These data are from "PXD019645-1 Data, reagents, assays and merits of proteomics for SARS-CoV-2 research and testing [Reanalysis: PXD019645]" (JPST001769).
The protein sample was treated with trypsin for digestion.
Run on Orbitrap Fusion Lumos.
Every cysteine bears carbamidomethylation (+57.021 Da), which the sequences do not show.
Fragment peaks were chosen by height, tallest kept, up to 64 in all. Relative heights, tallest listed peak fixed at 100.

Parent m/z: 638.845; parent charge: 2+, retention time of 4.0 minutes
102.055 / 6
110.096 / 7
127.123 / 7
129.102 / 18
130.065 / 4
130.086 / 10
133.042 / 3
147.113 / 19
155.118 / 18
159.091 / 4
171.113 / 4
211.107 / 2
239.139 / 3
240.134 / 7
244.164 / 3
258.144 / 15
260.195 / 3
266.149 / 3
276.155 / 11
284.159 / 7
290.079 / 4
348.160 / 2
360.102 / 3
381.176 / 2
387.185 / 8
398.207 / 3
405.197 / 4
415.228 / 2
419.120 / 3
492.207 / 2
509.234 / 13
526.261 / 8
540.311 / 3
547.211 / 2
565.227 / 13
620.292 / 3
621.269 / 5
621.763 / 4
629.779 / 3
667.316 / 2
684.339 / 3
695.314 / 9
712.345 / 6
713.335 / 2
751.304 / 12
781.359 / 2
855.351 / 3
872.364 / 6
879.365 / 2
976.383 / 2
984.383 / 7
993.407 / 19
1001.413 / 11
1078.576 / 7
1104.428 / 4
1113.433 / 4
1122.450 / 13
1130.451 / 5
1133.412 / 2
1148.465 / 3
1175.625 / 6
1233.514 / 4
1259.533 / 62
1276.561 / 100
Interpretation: TPPHFQTHLAK
Certainty: probable
Modified residues: none; Molecular formula: C59H89N17O15; Bond coverage: 4 of 10; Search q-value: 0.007; Neutral mass: 1275.675 Da; Order taken from the database: P3-T7, H8-A10
Labelled peaks:
129.102,y1-H2O
130.086,y1-NH3
147.113,y1
171.113,a2
405.197,b7(2+)
1078.576,y9
1175.625,y10